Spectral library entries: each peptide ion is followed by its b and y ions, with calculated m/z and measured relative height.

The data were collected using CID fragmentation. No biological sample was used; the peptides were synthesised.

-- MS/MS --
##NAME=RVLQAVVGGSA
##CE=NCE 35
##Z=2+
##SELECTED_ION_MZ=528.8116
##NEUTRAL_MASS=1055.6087
mz = 766.493 | height = 100 | assignment = b7
mz = 484.288 | height = 87 | assignment = b10++
mz = 667.425 | height = 82 | assignment = b6
mz = 390.198 | height = 53 | assignment = y5
mz = 823.515 | height = 23 | assignment = b8
mz = 880.536 | height = 21 | assignment = b9
mz = 291.130 | height = 20 | assignment = y4
mz = 412.261 | height = 20 | assignment = b8++
mz = 440.772 | height = 20 | assignment = b9++
mz = 497.319 | height = 19 | assignment = b4
mz = 489.267 | height = 14 | assignment = y6
mz = 568.357 | height = 12 | assignment = b5
mz = 383.750 | height = 10 | assignment = b7++
mz = 560.304 | height = 9 | assignment = y7
mz = 369.261 | height = 8 | assignment = b3
mz = 688.362 | height = 7 | assignment = y8
mz = 177.087 | height = 6 | assignment = y2
mz = 234.108 | height = 6 | assignment = y3
mz = 256.177 | height = 3 | assignment = b2
mz = 334.216 | height = 2 | assignment = b6++
mz = 801.446 | height = 2 | assignment = y9
mz = 284.682 | height = 1 | assignment = b5++

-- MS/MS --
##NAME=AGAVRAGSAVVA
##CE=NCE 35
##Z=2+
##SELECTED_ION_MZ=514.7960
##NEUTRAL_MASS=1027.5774
mz = 470.272 | height = 100 | assignment = b11++
mz = 840.469 | height = 49 | assignment = b10
mz = 420.738 | height = 40 | assignment = b10++
mz = 189.123 | height = 9 | assignment = y2
mz = 741.400 | height = 7 | assignment = b9
mz = 371.204 | height = 3 | assignment = b9++
mz = 455.272 | height = 3 | assignment = b5
mz = 583.331 | height = 2 | assignment = b7
mz = 670.363 | height = 2 | assignment = b8
mz = 730.421 | height = 2 | assignment = y8
mz = 288.192 | height = 1 | assignment = y3

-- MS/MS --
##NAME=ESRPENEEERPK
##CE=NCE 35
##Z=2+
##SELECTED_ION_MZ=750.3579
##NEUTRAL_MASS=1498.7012
mz = 685.837 | height = 100 | assignment = y11++
mz = 971.406 | height = 27 | assignment = b8
mz = 529.309 | height = 20 | assignment = y4
mz = 677.305 | height = 20 | assignment = b11++
mz = 901.437 | height = 20 | assignment = y7
mz = 1127.533 | height = 18 | assignment = y9
mz = 628.779 | height = 12 | assignment = b10++
mz = 1100.449 | height = 12 | assignment = b9
mz = 373.183 | height = 11 | assignment = b3
mz = 658.352 | height = 11 | assignment = y5
mz = 842.364 | height = 11 | assignment = b7
mz = 599.278 | height = 9 | assignment = b5
mz = 400.267 | height = 6 | assignment = y3
mz = 564.270 | height = 6 | assignment = y9++
mz = 470.236 | height = 3 | assignment = b4
mz = 642.321 | height = 2 | assignment = y10++
mz = 787.394 | height = 2 | assignment = y6

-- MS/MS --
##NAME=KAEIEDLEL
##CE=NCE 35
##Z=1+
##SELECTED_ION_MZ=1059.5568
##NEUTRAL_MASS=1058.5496
mz = 928.462 | height = 100 | assignment = b8
mz = 799.420 | height = 6 | assignment = b7
mz = 686.336 | height = 5 | assignment = b6
mz = 571.309 | height = 3 | assignment = b5

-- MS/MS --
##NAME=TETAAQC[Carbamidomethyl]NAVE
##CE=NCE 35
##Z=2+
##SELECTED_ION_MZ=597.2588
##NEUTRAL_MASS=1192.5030
mz = 1046.457 | height = 100 | assignment = b10
mz = 947.389 | height = 49 | assignment = b9
mz = 474.219 | height = 45 | assignment = b5
mz = 720.298 | height = 35 | assignment = y6
mz = 247.129 | height = 14 | assignment = y2
mz = 432.209 | height = 14 | assignment = y4
mz = 791.335 | height = 11 | assignment = y7
mz = 762.309 | height = 9 | assignment = b7
mz = 403.182 | height = 6 | assignment = b4
mz = 862.372 | height = 6 | assignment = y8
mz = 602.278 | height = 5 | assignment = b6
mz = 876.352 | height = 5 | assignment = b8
mz = 332.145 | height = 4 | assignment = b3
mz = 231.098 | height = 3 | assignment = b2
mz = 318.166 | height = 2 | assignment = y3

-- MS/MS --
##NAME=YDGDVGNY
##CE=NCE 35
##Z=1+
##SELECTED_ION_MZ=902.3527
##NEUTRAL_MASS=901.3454
mz = 721.279 | height = 100 | assignment = b7
mz = 550.214 | height = 75 | assignment = b5
mz = 607.236 | height = 45 | assignment = b6
mz = 452.214 | height = 23 | assignment = y4
mz = 451.146 | height = 22 | assignment = b4
mz = 624.262 | height = 17 | assignment = y6
mz = 739.289 | height = 9 | assignment = y7
mz = 336.119 | height = 6 | assignment = b3
mz = 353.146 | height = 5 | assignment = y3
mz = 279.098 | height = 3 | assignment = b2
mz = 296.124 | height = 3 | assignment = y2
mz = 567.241 | height = 3 | assignment = y5

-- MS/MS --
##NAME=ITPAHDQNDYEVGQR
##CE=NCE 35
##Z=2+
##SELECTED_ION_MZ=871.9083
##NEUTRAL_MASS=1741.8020
mz = 764.842 | height = 100 | assignment = y13++
mz = 680.797 | height = 18 | assignment = y11++
mz = 751.373 | height = 13 | assignment = y6
mz = 1223.529 | height = 9 | assignment = y10
mz = 1108.502 | height = 7 | assignment = y9
mz = 992.443 | height = 5 | assignment = b9
mz = 360.199 | height = 4 | assignment = y3
mz = 459.267 | height = 4 | assignment = y4
mz = 815.366 | height = 3 | assignment = y14++
mz = 980.443 | height = 3 | assignment = y8
mz = 1360.588 | height = 3 | assignment = y11
mz = 588.310 | height = 2 | assignment = y5
mz = 635.315 | height = 2 | assignment = b6
mz = 1284.549 | height = 2 | assignment = b11
mz = 1383.618 | height = 2 | assignment = b12
mz = 520.288 | height = 1 | assignment = b5
mz = 1528.677 | height = 1 | assignment = y13

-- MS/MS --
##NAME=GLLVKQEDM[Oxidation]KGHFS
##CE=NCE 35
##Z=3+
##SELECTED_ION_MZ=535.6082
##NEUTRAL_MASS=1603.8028
mz = 717.856 | height = 100 | assignment = y12++
mz = 483.703 | height = 78 | assignment = y8++
mz = 676.853 | height = 47 | assignment = b12++
mz = 611.780 | height = 46 | assignment = y10++
mz = 361.668 | height = 44 | assignment = y6++
mz = 661.314 | height = 42 | assignment = y11++
mz = 883.488 | height = 26 | assignment = b8
mz = 284.197 | height = 13 | assignment = b3
mz = 253.118 | height = 12 | assignment = y2
mz = 419.182 | height = 9 | assignment = y7++
mz = 447.199 | height = 9 | assignment = y4
mz = 442.248 | height = 7 | assignment = b8++
mz = 722.329 | height = 7 | assignment = y6
mz = 750.387 | height = 7 | assignment = b13++
mz = 511.360 | height = 6 | assignment = b5
mz = 171.113 | height = 5 | assignment = b2
mz = 383.265 | height = 5 | assignment = b4
mz = 579.813 | height = 5 | assignment = b10++
mz = 639.419 | height = 4 | assignment = b6
mz = 768.461 | height = 4 | assignment = b7
mz = 320.213 | height = 3 | assignment = b6++
mz = 384.734 | height = 3 | assignment = b7++
mz = 390.177 | height = 3 | assignment = y3
mz = 547.732 | height = 3 | assignment = y9++
mz = 575.294 | height = 3 | assignment = y5
mz = 837.356 | height = 3 | assignment = y7
mz = 966.399 | height = 3 | assignment = y8
mz = 288.150 | height = 2 | assignment = y5++
mz = 774.398 | height = 2 | assignment = y13++

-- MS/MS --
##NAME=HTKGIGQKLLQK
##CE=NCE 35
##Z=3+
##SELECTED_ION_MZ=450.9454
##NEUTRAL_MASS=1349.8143
mz = 594.336 | height = 100 | assignment = b6
mz = 602.862 | height = 94 | assignment = b11++
mz = 607.385 | height = 66 | assignment = y11++
mz = 501.340 | height = 44 | assignment = y4
mz = 556.861 | height = 38 | assignment = y10++
mz = 538.832 | height = 34 | assignment = b10++
mz = 239.114 | height = 28 | assignment = b2
mz = 388.255 | height = 22 | assignment = y3
mz = 537.314 | height = 22 | assignment = b5
mz = 629.434 | height = 22 | assignment = y5
mz = 147.113 | height = 19 | assignment = y1
mz = 407.761 | height = 19 | assignment = y7++
mz = 425.748 | height = 19 | assignment = b8++
mz = 482.290 | height = 19 | assignment = b9++
mz = 275.171 | height = 16 | assignment = y2
mz = 424.230 | height = 16 | assignment = b4
mz = 492.814 | height = 16 | assignment = y9++
mz = 464.303 | height = 12 | assignment = y8++
mz = 315.221 | height = 9 | assignment = y5++
mz = 722.394 | height = 9 | assignment = b7
mz = 814.515 | height = 9 | assignment = y7
mz = 984.620 | height = 6 | assignment = y9
mz = 269.161 | height = 3 | assignment = b5++
mz = 297.672 | height = 3 | assignment = b6++
mz = 361.701 | height = 3 | assignment = b7++
mz = 757.493 | height = 3 | assignment = y6

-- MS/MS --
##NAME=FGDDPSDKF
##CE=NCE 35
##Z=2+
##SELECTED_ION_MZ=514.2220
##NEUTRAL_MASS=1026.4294
mz = 593.293 | height = 100 | assignment = y5
mz = 435.151 | height = 78 | assignment = b4
mz = 496.240 | height = 74 | assignment = y4
mz = 862.358 | height = 30 | assignment = b8
mz = 431.682 | height = 28 | assignment = b8++
mz = 823.347 | height = 27 | assignment = y7
mz = 880.368 | height = 21 | assignment = y8
mz = 734.263 | height = 20 | assignment = b7
mz = 440.688 | height = 16 | assignment = y8++
mz = 708.320 | height = 16 | assignment = y6
mz = 166.086 | height = 12 | assignment = y1
mz = 205.097 | height = 12 | assignment = b2
mz = 320.124 | height = 12 | assignment = b3
mz = 294.181 | height = 8 | assignment = y2
mz = 409.208 | height = 8 | assignment = y3
mz = 619.236 | height = 7 | assignment = b6
mz = 532.204 | height = 3 | assignment = b5
mz = 354.664 | height = 2 | assignment = y6++
mz = 412.177 | height = 2 | assignment = y7++
mz = 248.624 | height = 1 | assignment = y4++
mz = 297.150 | height = 1 | assignment = y5++

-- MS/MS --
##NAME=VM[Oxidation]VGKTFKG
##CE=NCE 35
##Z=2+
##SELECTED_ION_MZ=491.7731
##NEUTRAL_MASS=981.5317
mz = 736.435 | height = 100 | assignment = y7
mz = 637.367 | height = 44 | assignment = y6
mz = 442.239 | height = 42 | assignment = y8++
mz = 247.111 | height = 40 | assignment = b2
mz = 454.257 | height = 34 | assignment = b8++
mz = 779.412 | height = 16 | assignment = b7
mz = 452.250 | height = 15 | assignment = y4
mz = 346.180 | height = 12 | assignment = b3
mz = 368.721 | height = 10 | assignment = y7++
mz = 580.345 | height = 8 | assignment = y5
mz = 204.134 | height = 5 | assignment = y2
mz = 351.203 | height = 3 | assignment = y3
mz = 390.210 | height = 3 | assignment = b7++
mz = 403.201 | height = 3 | assignment = b4
mz = 531.296 | height = 3 | assignment = b5
mz = 632.344 | height = 3 | assignment = b6
mz = 883.471 | height = 3 | assignment = y8

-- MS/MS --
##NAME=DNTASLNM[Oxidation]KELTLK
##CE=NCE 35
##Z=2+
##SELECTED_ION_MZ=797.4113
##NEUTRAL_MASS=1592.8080
mz = 739.898 | height = 100 | assignment = y13++
mz = 992.544 | height = 45 | assignment = y8
mz = 1192.661 | height = 45 | assignment = y10
mz = 682.876 | height = 36 | assignment = y12++
mz = 731.466 | height = 27 | assignment = y6
mz = 596.834 | height = 23 | assignment = y10++
mz = 1105.629 | height = 23 | assignment = y9
mz = 474.329 | height = 18 | assignment = y4
mz = 603.371 | height = 18 | assignment = y5
mz = 361.245 | height = 14 | assignment = y3
mz = 632.352 | height = 14 | assignment = y11++
mz = 878.502 | height = 14 | assignment = y7
mz = 1120.494 | height = 14 | assignment = b10
mz = 1233.578 | height = 14 | assignment = b11
mz = 1263.698 | height = 14 | assignment = y11
mz = 260.197 | height = 9 | assignment = y2
mz = 331.125 | height = 9 | assignment = b3
mz = 667.816 | height = 9 | assignment = b12++
mz = 1334.626 | height = 9 | assignment = b12
mz = 1447.710 | height = 9 | assignment = b13
mz = 716.321 | height = 5 | assignment = b7

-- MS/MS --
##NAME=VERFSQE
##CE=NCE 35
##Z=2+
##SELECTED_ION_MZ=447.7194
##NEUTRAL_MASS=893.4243
mz = 747.378 | height = 100 | assignment = b6
mz = 666.321 | height = 41 | assignment = y5
mz = 374.193 | height = 39 | assignment = b6++
mz = 148.060 | height = 33 | assignment = y1
mz = 619.320 | height = 33 | assignment = b5
mz = 229.118 | height = 26 | assignment = b2
mz = 385.219 | height = 26 | assignment = b3
mz = 532.288 | height = 17 | assignment = b4
mz = 510.219 | height = 13 | assignment = y4
mz = 276.119 | height = 9 | assignment = y2
mz = 363.151 | height = 9 | assignment = y3
mz = 398.185 | height = 9 | assignment = y6++
mz = 795.363 | height = 9 | assignment = y6
mz = 310.164 | height = 4 | assignment = b5++